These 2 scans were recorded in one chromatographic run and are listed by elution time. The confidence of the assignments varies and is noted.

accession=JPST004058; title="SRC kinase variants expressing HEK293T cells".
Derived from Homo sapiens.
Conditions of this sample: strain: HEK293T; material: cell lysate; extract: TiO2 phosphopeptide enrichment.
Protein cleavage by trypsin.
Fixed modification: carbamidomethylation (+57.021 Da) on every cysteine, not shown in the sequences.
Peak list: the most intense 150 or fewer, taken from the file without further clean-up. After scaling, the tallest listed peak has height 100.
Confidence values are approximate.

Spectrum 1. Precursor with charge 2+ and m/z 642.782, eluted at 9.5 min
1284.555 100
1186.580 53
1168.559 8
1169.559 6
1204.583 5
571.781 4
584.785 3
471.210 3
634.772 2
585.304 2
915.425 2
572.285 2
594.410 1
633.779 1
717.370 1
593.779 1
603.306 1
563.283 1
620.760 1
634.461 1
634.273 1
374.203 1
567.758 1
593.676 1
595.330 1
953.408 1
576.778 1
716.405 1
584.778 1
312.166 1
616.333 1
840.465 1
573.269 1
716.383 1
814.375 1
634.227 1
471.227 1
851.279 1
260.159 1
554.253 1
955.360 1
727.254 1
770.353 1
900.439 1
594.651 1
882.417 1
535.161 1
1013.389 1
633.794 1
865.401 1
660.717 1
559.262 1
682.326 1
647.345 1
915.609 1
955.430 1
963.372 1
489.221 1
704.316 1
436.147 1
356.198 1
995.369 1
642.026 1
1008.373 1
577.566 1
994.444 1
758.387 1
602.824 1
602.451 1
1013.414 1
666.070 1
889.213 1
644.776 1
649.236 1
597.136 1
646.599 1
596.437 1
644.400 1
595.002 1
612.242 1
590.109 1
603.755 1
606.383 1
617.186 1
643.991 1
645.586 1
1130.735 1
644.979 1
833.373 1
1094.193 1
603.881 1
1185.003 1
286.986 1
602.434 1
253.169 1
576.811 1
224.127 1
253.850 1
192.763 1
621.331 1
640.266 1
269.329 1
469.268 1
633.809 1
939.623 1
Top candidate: RMNS[Phospho]TGGQTPR
Confidence in the match: 0.35
Competing matches: RMNSTGGQT[Phospho]PR - 0.20; RMNST[Phospho]GGQTPR - 0.05
The site of the modification is ambiguous.
Measured neutral mass: 1283.549 Da
Assignments for the first candidate: 727.254 b(6), 1013.389 b(9), 356.198 y(3)-17, 471.210 b(4)-98, 814.375 b(8)-98, 915.425 b(9)-98, 995.369 b(9)-18, 260.159 a(2), 374.203 a(3), 633.779 precursor-18^2+, 634.273 precursor-17^2+, 1284.555 precursor

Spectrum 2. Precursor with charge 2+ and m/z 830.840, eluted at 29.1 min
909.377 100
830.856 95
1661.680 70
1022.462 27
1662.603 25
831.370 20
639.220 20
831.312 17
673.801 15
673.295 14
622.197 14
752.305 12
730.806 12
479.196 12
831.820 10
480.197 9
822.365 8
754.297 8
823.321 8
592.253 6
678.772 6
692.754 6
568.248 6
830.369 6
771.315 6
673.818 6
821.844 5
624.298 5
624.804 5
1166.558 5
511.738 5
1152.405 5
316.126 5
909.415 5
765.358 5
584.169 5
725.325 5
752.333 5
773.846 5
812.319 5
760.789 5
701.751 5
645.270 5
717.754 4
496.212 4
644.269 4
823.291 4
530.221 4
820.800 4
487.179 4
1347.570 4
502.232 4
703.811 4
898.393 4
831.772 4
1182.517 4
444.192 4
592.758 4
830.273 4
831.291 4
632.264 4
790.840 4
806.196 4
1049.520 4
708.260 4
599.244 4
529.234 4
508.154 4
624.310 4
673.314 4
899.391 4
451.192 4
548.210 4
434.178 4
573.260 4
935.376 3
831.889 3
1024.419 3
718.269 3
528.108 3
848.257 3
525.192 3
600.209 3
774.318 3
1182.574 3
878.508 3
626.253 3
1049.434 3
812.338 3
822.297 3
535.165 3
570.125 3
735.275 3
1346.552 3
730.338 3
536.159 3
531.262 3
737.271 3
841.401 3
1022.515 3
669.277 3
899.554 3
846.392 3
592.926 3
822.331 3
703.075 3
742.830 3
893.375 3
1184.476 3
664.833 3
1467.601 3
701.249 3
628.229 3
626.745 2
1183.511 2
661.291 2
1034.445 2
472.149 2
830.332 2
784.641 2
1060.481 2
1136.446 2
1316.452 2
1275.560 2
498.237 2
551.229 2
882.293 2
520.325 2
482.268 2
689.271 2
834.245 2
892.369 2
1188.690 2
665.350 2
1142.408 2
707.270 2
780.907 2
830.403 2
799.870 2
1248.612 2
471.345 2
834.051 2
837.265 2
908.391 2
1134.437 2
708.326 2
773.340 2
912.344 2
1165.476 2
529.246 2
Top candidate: NSNYCLPSY[Phospho]TAYK
Confidence in the match: 0.45
Competing matches: NSNYCLPSYTAY[Phospho]K - 0.30; NSNYCLPSYT[Phospho]AYK - 0.10; NSNYCLPS[Phospho]YTAYK - 0.10
The site of the modification is ambiguous.
Measured neutral mass: 1659.665 Da
Assignments for the first candidate: 812.319 y(6), 909.377 y(7), 1022.462 y(8), 511.738 y(8)^2+, 316.126 b(3), 639.220 b(5), 752.305 b(6), 708.260 y(5)-17, 1165.476 y(9)-17, 622.197 b(5)-17, 735.275 b(6)-17, 822.331 precursor-17^2+, 551.229 int NYCL, 600.209 int PSY[Phospho]TA